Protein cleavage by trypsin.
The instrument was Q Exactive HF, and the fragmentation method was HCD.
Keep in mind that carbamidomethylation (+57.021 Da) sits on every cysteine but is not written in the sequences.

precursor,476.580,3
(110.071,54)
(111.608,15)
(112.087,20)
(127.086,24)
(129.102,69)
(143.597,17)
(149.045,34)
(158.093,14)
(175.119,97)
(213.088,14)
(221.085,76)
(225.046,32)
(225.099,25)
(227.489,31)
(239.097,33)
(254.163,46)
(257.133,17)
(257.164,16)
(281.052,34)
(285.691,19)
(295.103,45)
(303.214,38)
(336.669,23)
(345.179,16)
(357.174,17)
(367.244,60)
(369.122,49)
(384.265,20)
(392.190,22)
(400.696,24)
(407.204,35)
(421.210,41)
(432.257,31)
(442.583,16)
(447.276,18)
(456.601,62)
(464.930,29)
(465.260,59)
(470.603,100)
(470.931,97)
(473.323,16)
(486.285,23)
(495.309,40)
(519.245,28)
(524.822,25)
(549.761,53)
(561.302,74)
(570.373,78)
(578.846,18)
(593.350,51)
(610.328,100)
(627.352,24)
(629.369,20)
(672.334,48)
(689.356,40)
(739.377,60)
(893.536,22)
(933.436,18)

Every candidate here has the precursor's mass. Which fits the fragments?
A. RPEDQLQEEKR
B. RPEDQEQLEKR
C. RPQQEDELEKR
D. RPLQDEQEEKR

D

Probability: 99%
Fragment annotation: immonium R-NH3 = 112.087 | y2-NH3++ = 143.597 | y1-NH3 = 158.093 | y1 = 175.119 | b2 = 254.163 | y2 = 303.214 | y5-NH3++ = 336.669 | y5++ = 345.179 | internal LQD = 357.174 | b3 = 367.244 | y6-H2O++ = 400.696 | y3 = 432.257 | b4 = 495.309 | y4 = 561.302 | b5 = 610.328 | y5-NH3 = 672.334 | y5 = 689.356 | b6 = 739.377 | y7 = 933.436